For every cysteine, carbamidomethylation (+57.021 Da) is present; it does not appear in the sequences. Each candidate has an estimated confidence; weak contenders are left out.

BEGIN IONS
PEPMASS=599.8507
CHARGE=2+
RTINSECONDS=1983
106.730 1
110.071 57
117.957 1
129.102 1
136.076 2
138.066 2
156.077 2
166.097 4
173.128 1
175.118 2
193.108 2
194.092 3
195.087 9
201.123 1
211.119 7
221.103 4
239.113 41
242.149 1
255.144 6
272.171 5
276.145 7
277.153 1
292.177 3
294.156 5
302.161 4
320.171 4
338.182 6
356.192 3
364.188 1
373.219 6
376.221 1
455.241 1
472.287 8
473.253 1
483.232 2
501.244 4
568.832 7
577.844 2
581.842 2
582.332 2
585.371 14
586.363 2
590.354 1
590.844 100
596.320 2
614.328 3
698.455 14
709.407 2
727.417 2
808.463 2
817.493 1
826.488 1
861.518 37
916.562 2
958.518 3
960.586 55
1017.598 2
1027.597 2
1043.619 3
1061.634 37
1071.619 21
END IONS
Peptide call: HTVYLLVTPR
Estimated confidence: 0.99
PTMs: none
Error: -0.1 ppm
Intensity explained: 82%
Backbone bonds with an ion: 9 of 9
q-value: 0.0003
Observed mass: 1197.687 Da
Residues whose order the peaks leave open: none
Matched peaks: 110.071 imm. H | 136.076 imm. Y | 173.128 int(TV-CO) | 175.118 y1 | 201.123 int(TV) | 211.119 a2 | 221.103 b2-H2O | 239.113 b2 | 255.144 y2-NH3 | 272.171 y2 | 277.153 int(YL) | 320.171 b3-H2O | 338.182 b3 | 356.192 y3-NH3 | 364.188 int(TVY) | 373.219 y3 | 376.221 int(VYL) | 472.287 y4 | 473.253 a4 | 483.232 b4-H2O | 501.244 b4 | 585.371 y5 | 590.844 p-H2O++ | 596.320 b5-H2O | 614.328 b5 | 698.455 y6 | 709.407 b6-H2O | 727.417 b6 | 808.463 b7-H2O | 826.488 b7 | 861.518 y7 | 960.586 y8 | 1043.619 y9-H2O | 1061.634 y9

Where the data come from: Experimental condition: run type: standard; material: synthetic tryptic peptide pool. Tandem mass spectra were obtained on Orbitrap Fusion ETD by means of HCD fragmentation. Source: synthetic peptides.